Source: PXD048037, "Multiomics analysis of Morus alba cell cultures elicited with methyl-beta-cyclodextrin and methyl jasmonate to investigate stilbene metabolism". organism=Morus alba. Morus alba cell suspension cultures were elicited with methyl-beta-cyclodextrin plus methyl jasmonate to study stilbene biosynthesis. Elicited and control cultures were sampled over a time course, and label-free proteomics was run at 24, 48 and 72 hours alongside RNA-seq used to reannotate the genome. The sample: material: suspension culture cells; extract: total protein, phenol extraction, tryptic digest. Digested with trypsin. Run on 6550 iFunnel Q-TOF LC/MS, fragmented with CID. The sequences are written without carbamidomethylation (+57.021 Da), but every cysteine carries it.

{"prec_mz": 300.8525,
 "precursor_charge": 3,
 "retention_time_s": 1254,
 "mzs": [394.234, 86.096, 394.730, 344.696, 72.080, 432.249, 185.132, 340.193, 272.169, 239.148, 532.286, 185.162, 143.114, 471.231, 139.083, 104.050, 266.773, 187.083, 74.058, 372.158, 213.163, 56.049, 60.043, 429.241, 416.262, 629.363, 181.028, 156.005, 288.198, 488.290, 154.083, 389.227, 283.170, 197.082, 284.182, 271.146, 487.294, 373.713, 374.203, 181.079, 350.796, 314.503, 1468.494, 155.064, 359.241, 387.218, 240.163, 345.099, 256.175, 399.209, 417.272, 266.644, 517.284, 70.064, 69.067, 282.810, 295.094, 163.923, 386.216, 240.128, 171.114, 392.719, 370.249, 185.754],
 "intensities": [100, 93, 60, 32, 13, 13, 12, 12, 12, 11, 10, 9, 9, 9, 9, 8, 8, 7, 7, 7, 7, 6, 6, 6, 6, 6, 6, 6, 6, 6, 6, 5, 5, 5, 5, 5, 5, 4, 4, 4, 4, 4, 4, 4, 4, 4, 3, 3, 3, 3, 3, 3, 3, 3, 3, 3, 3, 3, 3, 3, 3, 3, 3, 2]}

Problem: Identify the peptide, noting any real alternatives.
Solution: LVRPYPR
ID confidence: highly likely, 85%

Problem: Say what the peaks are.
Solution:
y6 2+: 394.234
imm(L/I): 86.096
y5 2+: 344.696
imm(V): 72.080
b3 2+: 185.132
y2: 272.169
y4: 532.286
a2: 185.162
b2: 213.163
b5: 629.363
internal VR: 256.175
y4 2+: 266.644
imm(P): 70.064

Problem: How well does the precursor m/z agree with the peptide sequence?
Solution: The m/z should be 300.8520 in theory, so the error is +1.7 ppm.

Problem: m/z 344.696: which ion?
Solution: The signal at m/z 344.696 is annotated y5 2+: the last 5 residues (RPYPR), charge 2+.